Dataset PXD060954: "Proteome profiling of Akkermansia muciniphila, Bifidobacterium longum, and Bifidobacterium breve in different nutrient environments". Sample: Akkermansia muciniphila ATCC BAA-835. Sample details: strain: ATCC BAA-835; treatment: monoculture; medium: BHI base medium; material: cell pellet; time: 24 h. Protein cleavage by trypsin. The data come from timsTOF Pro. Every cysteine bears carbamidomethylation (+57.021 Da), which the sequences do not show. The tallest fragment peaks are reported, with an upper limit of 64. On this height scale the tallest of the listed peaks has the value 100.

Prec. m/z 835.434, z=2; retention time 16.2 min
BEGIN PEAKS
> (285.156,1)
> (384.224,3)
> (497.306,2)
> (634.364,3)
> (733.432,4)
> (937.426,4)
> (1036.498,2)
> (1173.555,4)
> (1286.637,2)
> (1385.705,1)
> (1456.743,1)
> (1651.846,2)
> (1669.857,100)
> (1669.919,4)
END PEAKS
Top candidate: GGVAVIHVGAATETEMK (fairly confident)
Modifications: none; Calculated monoisotopic mass: 1668.8505 Da; Bond coverage: 6 of 16; From protein: Chaperonin GroEL (groEL, B2UKV8); Taxon: Akkermansia muciniphila; Termini: one end was not made by the enzyme; Order taken from the database: G1-V3, G9-K17
Labelled peaks:
  1669.857 precursor
  937.426 y9
  733.432 b8
  1173.555 y11
  634.364 b7
  384.224 b5
  1286.637 y12
  1036.498 y10
  497.306 b6
  1456.743 y14
  285.156 b4
  1385.705 y13